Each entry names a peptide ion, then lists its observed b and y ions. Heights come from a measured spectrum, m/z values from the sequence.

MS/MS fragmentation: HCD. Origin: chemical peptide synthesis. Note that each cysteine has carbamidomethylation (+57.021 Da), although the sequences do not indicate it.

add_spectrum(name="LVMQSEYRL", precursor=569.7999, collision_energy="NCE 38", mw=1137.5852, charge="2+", mz_values=np.array([1025.508, 926.440, 795.400, 667.341, 580.309, 451.266, 344.200, 288.203, 213.160, 132.102]), intensity_values=np.array([15, 100, 46, 62, 9, 30, 2, 5, 36, 1]), ion=["y8", "y7", "y6", "y5", "y4", "y3", "b3", "y2", "b2", "y1"])

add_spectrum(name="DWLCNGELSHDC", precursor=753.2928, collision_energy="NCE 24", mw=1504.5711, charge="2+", mz_values=np.array([1204.472, 1091.388, 988.419, 931.357, 875.335, 817.315, 760.293, 746.293, 695.779, 689.271, 631.250, 602.740, 575.228, 546.198, 518.166, 431.134, 415.198, 302.114, 294.075, 179.048]), intensity_values=np.array([32, 63, 2, 39, 2, 24, 6, 1, 4, 3, 16, 39, 7, 10, 23, 11, 30, 100, 4, 14]), ion=["y10", "y9", "b8", "y8", "b7", "y7", "y6", "b6", "y11²⁺", "b5", "y5", "y10²⁺", "b4", "y9²⁺", "y4", "y3", "b3", "b2", "y2", "y1"])

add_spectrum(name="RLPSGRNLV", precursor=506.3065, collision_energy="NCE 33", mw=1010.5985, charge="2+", mz_values=np.array([855.505, 742.421, 667.400, 645.368, 558.336, 511.299, 454.277, 447.767, 428.256, 391.225, 371.714, 345.213, 334.204, 270.192, 231.170, 118.086]), intensity_values=np.array([41, 100, 2, 8, 4, 10, 7, 19, 2, 32, 21, 2, 31, 23, 7, 8]), ion=["y8", "y7", "b6", "y6", "y5", "b5", "b4", "b8²⁺", "y8²⁺", "b7²⁺", "y7²⁺", "y3", "b6²⁺", "b2", "y2", "y1"])

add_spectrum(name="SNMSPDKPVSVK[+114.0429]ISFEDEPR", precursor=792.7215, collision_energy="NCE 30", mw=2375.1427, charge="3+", mz_values=np.array([1616.828, 1420.707, 1384.689, 1333.675, 1234.606, 1142.551, 1088.041, 1043.483, 1022.521, 992.468, 979.005, 956.451, 930.962, 930.479, 879.384, 872.965, 808.918, 792.906, 792.352, 749.390, 710.857, 692.848, 667.341, 645.284, 617.807, 516.241, 496.738, 429.195, 420.155, 401.214, 333.123, 272.172, 202.082, 175.119]), intensity_values=np.array([9, 5, 2, 3, 14, 15, 14, 5, 30, 56, 49, 8, 3, 4, 100, 14, 8, 14, 35, 3, 5, 4, 5, 14, 13, 10, 2, 1, 14, 13, 17, 27, 53, 4]), ion=["y13", "y11", "b12", "y10", "y9", "b11", "y18²⁺", "b10", "y17²⁺", "y8", "y16²⁺", "b9", "b16²⁺", "y15²⁺", "y7", "y14²⁺", "y13²⁺", "b14²⁺", "y6", "b13²⁺", "y11²⁺", "b12²⁺", "y10²⁺", "y5", "y9²⁺", "y4", "y8²⁺", "b8²⁺", "b4", "y3", "b3", "y2", "b2", "y1"])

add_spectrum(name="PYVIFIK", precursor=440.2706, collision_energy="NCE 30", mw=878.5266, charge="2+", mz_values=np.array([782.481, 620.344, 619.418, 520.349, 473.276, 407.265, 360.192, 261.123, 260.197, 147.113]), intensity_values=np.array([100, 17, 95, 38, 22, 56, 37, 78, 43, 64]), ion=["y6", "b5", "y5", "y4", "b4", "y3", "b3", "b2", "y2", "y1"])